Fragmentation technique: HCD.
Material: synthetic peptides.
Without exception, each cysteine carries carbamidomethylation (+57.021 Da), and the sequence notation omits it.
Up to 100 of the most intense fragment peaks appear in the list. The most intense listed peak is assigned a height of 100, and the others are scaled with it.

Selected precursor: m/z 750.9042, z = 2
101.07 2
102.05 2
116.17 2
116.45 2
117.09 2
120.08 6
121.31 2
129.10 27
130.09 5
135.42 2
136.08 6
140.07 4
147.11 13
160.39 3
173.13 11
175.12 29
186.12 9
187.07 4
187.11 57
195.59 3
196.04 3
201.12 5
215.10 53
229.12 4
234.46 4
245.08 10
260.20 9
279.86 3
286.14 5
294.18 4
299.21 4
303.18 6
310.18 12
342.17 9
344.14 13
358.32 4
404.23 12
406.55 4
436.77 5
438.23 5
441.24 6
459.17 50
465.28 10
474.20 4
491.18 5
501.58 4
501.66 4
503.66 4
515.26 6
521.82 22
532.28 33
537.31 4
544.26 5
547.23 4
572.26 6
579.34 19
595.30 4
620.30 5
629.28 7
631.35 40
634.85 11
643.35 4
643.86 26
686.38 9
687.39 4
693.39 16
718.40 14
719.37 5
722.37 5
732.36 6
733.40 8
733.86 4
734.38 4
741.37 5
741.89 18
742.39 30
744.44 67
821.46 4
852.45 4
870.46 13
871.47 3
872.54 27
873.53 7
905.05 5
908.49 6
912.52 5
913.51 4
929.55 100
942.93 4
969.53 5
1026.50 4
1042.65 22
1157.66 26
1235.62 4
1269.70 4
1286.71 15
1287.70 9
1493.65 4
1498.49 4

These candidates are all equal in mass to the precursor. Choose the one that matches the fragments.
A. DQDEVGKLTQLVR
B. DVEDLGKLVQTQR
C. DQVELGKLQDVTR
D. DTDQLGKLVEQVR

Selected: B, DVEDLGKLVQTQR.

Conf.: 99%
Fragment ions: 101.07 imm. Q, 102.05 imm. E, 175.12 y1, 186.12 internal GK, 187.11 a2, 201.12 internal VE-CO, 215.10 b2, 229.12 internal VE, 245.08 internal ED, 286.14 internal DLG, 299.21 internal LGK, 303.18 y2, 344.14 b3, 404.23 y3, 436.77 y7++, 459.17 b4, 465.28 y8++, 515.26 y4-NH3, 521.82 y9++, 532.28 y4, 544.26 a5, 572.26 b5, 579.34 y10++, 629.28 b6, 631.35 y5, 634.85 y11-H2O++, 643.86 y11++, 693.39 y12++, 741.89 prec-H2O++, 742.39 prec-NH3++, 744.44 y6, 852.45 b8-H2O, 870.46 b8, 872.54 y7, 912.52 y8-NH3, 929.55 y8, 969.53 b9, 1042.65 y9, 1157.66 y10, 1269.70 y11-NH3, 1286.71 y11